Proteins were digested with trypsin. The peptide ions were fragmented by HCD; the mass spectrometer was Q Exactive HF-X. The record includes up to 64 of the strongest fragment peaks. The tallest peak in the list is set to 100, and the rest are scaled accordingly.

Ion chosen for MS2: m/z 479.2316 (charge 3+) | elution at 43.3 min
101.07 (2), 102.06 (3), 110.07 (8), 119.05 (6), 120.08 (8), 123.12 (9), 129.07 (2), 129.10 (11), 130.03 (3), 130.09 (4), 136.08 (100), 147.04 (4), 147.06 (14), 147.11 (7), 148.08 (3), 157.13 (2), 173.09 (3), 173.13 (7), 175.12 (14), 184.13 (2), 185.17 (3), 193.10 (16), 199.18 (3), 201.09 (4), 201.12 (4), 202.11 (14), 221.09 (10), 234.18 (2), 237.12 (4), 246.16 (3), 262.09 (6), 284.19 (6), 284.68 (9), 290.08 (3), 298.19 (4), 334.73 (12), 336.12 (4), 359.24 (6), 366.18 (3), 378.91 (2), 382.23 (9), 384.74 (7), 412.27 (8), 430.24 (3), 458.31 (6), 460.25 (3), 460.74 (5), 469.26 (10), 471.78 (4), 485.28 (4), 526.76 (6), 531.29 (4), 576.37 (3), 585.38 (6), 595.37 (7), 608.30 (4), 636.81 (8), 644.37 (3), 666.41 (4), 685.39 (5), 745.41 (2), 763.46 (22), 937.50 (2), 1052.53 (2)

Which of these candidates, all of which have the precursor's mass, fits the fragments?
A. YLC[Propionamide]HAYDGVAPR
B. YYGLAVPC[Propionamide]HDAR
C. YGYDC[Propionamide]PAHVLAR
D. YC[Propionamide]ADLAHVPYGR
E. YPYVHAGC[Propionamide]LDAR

YGYDC[Propionamide]PAHVLAR, candidate C. Matched ions (b and y): 2 for A, 5 for B, 16 for C, 2 for D and 4 for E.

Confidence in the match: 0.90
Fragment assignments: 136.08 -> immonium Y | 763.46 -> y7 | 193.10 -> a2 | 175.12 -> y1 | 221.09 -> b2 | 469.26 -> y8^2 | 382.23 -> y7^2 | 636.81 -> y11^2 | 110.07 -> immonium H | 595.37 -> y5 | 359.24 -> y3 | 526.76 -> y9^2 | 458.31 -> y4 | 262.09 -> DC[Propionamide]-28 internal | 460.74 -> y8-17^2 | 336.12 -> GYD internal | 666.41 -> y6 | 298.19 -> y5^2 | 608.30 -> y10^2 | 290.08 -> DC[Propionamide] internal | 246.16 -> y2 | 1052.53 -> y9 | 937.50 -> y8